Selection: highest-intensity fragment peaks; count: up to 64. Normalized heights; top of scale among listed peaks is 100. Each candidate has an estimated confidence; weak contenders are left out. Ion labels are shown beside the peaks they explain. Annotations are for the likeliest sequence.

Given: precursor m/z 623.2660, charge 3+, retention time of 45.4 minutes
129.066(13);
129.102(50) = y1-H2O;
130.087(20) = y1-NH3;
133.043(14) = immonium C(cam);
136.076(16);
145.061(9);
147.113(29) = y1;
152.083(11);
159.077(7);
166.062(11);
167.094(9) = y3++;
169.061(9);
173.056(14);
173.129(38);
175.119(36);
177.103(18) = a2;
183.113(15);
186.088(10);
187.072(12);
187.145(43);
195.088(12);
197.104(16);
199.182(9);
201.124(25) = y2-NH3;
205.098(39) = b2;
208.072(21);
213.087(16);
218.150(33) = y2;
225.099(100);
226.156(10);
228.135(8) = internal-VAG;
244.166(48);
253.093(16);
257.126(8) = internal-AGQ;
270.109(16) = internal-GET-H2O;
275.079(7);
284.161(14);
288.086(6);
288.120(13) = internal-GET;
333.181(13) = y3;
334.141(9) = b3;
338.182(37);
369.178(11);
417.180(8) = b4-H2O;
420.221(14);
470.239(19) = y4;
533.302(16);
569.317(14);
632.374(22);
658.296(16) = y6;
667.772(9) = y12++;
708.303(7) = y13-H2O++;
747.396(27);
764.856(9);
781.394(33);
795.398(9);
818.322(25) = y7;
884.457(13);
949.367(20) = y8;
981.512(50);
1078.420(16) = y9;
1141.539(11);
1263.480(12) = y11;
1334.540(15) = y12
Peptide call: FGETVAGQEMC[Carbamidomethyl]GMHDAK [0.99]
PTMs: carbamidomethylation on C11
Molecular formula: C76H118N22O27S3
Calculated monoisotopic mass: 1866.7699 Da
Error: +3.4 ppm
Share of listed intensity explained: 37%
Cleavages seen: 12 of 16
From protein: P-type sodium-transporting ATPase4 (ATP4, B9QMJ0)
Protein's organism: Toxoplasma gondii
Neutral mass: 1866.776 Da
Stretches of unproven order: F1-G2, T4-V5, G7-Q8, G12-M13

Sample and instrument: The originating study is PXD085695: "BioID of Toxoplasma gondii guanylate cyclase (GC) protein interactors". The biological source of the sample is Toxoplasma gondii RH. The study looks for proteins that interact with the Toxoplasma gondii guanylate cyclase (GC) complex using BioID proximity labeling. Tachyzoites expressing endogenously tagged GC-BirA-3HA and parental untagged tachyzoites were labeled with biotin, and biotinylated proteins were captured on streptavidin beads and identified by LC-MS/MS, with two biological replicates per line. Sample details: strain: RH; material: tachyzoites (purified from human foreskin fibroblasts); treatment: biotin 160 µM; time: 18 h; medium: D10 medium on human foreskin fibroblasts; extract: streptavidin pull-down of biotinylated proteins, on-bead trypsin digest. Peptides were produced with trypsin as the protease. Note that the instrument was Q Exactive.